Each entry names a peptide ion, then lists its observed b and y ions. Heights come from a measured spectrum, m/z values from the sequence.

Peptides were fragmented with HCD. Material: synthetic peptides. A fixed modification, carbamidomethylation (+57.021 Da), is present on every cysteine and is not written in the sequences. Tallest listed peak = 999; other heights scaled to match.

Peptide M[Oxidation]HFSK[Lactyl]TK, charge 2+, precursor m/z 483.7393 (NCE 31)
#1 819.436   145 <y6>
#2 719.318   14 <b5>
#3 682.377   999 <y5>
#4 535.309   464 <y4>
#5 519.202   34 <b4>
#6 448.277   120 <y3>
#7 432.170   147 <b3>
#8 410.222   477 <y6^2+>
#9 360.163   7 <b5^2+>
#10 285.102   437 <b2>
#11 248.160   225 <y2>
#12 147.113   272 <y1>

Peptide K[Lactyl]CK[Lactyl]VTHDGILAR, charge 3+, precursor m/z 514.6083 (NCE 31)
#1 1070.494   8 <b8>
#2 981.548   187 <y9>
#3 882.479   476 <y8>
#4 781.432   280 <y7>
#5 761.386   6 <b5>
#6 671.351   39 <y11^2+>
#7 644.373   650 <y6>
#8 592.292   23 <b9^2+>
#9 591.336   999 <y10^2+>
#10 535.750   153 <b8^2+>
#11 529.346   643 <y5>
#12 507.240   23 <b7^2+>
#13 491.277   270 <y9^2+>
#14 472.324   34 <y4>
#15 449.726   33 <b6^2+>
#16 441.743   411 <y8^2+>
#17 391.219   516 <y7^2+>
#18 359.240   288 <y3>
#19 322.690   12 <y6^2+>
#20 246.156   63 <y2>
#21 175.119   469 <y1>

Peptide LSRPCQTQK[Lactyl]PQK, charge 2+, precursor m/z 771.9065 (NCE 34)
#1 801.446   79 <y6>
#2 572.340   162 <y4>
#3 372.224   999 <y3>
#4 357.224   149 <b3>
#5 275.171   73 <y2>
#6 147.113   119 <y1>